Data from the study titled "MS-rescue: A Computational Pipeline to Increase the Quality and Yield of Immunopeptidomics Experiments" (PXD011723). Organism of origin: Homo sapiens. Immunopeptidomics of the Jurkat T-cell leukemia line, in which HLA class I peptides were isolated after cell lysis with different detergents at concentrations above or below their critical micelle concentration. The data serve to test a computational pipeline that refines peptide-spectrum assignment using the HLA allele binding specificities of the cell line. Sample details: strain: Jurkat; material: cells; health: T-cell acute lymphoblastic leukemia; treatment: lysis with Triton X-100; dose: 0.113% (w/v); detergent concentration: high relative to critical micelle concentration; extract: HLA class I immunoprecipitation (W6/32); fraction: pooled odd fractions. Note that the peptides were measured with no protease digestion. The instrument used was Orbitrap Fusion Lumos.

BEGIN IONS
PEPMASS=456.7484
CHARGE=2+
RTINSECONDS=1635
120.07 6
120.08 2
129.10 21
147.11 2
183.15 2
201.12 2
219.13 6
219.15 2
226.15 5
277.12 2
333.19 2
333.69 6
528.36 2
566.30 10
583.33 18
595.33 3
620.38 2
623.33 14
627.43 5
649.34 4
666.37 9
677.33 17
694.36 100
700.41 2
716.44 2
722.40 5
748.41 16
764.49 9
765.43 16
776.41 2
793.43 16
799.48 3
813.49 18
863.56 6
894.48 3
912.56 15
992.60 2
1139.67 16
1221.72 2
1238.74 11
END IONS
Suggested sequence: APRSPGQVT
Chance of being right: 90%
Calculated mass: 911.4825 Da
Error: -0.3 ppm
Matched intensity: 51%
Bonds covered: 3 of 8
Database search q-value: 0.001
From protein: Uncharacterized protein LINC03040 (LINC03040, Q8N319)
Protein positions: 152-160
Precursor neutral mass: 911.482 Da
Order not fixed by the main ion series: A1-G6
Peak assignments: 120.07 (y1), 219.13 (y2), 566.30 (b6), 694.36 (b7), 793.43 (b8), 201.12 (y2-H2O), 677.33 (b7-NH3), 776.41 (b8-NH3), 666.37 (a7), 765.43 (a8), 623.33 (int PRSPGQ)
Probably mixed in: KVFEVHVRPKK, 3+, precursor 456.28. Ions: 147.11 (y1), 528.36 (y4), 627.43 (y5), 764.49 (y6), 863.56 (y7), 992.60 (y8), 1139.67 (y9), 1238.74 (y10)